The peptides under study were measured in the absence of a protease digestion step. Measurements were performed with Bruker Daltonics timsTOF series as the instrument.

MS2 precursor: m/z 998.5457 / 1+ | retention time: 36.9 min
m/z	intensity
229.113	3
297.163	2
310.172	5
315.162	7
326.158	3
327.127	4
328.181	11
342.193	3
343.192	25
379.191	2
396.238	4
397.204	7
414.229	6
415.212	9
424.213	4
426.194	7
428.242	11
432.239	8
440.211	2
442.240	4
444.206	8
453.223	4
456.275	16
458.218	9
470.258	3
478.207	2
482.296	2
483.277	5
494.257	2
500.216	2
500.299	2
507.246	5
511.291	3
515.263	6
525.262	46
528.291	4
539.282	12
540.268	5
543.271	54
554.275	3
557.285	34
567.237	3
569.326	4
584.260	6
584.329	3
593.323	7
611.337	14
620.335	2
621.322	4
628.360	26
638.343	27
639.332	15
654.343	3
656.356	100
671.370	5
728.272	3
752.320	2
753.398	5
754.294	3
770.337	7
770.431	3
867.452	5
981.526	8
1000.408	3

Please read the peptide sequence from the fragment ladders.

The precursor is at m/z 998.5457, its charge is 1+, and its neutral mass is 997.538 Da.

y series, C-terminal end first, starting from the mass of water plus a proton (19.018):
y? 343.192: +324.174 = a stretch of undetermined residues
y? 456.275: +113.083 = L/I
y? 584.329: +128.054 = Q
y? 671.370: +87.041 = S
y? 770.431: +99.061 = V
Gap from the last y ion to MH+: 228.11 = possibly D + L/I, or E + V

Take a proton (1.007) as the start and read the b series from the N-terminus:
b2 229.113: +228.106 = possibly D + L/I, or E + V, or M + P, or N + N
b3 328.181: +99.068 = V
b4 415.212: +87.031 = S
b5 543.271: +128.059 = Q
b6 656.356: +113.085 = L/I
b7 753.398: +97.042 = P
b8 867.452: +114.054 = N
Going from the last b ion to the whole peptide (MH+ minus water): 113.08 = L/I

So far the sequence reads [228.106]VSQLPNL, with masses in place of the unread parts. L = Leu or Ile.

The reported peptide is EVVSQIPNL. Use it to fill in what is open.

228.106 = EV (calculated 228.111)
Peptide mass: 997.544 Da (calculated).

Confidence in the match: 99%
Peak identities: 229.113 b2; 315.162 VSQ internal; 328.181 b3; 343.192 y3; 397.204 b4-H2O; 414.229 VVSQ internal; 415.212 b4; 428.242 VSQI internal; 456.275 y4; 525.262 b5-H2O; 543.271 b5; 584.329 y5; 628.360 a6; 638.343 b6-H2O; 639.332 b6-NH3; 654.343 y6-NH3; 656.356 b6; 671.370 y6; 753.398 b7; 770.431 y7; 867.452 b8; 981.526 prec-NH3